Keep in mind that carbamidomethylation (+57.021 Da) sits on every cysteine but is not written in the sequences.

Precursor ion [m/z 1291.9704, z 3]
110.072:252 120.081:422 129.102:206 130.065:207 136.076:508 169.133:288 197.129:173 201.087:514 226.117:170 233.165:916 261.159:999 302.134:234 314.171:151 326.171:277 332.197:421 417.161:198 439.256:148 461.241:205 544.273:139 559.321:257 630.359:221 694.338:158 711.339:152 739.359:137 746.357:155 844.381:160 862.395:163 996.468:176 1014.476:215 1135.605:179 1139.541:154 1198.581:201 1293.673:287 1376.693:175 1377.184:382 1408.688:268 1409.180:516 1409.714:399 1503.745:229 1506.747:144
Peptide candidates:
- FLAETDQGPVPVEITAVEDDHVVVDGNHM[+15.9949]LAGQNLK 0.40
Assignments: y5 (559.321) | y6 (630.359) | y11 (1198.581) | y26(2+) (1408.688) | y28(2+) (1506.747) | b2 (261.159) | b3 (332.197) | b4 (461.241) | b8 (862.395) | y1-18 (129.102) | y26-64(2+) (1376.693) | b5-18 (544.273) | b8-18 (844.381) | a2 (233.165) | int PV-28 (169.133) | int PV (197.129) | int AE (201.087) | int AET (302.134) | int LAE (314.171) | int PVE (326.171) | int AETD (417.161) | int PVEI (439.256) | imm(H) (110.072) | imm(F) (120.081) | y26-64(2+)+i (1377.184) | y26(2+)+i (1409.180)

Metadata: Protein cleavage by trypsin. Tandem mass spectra were obtained on Q Exactive HF by means of HCD fragmentation.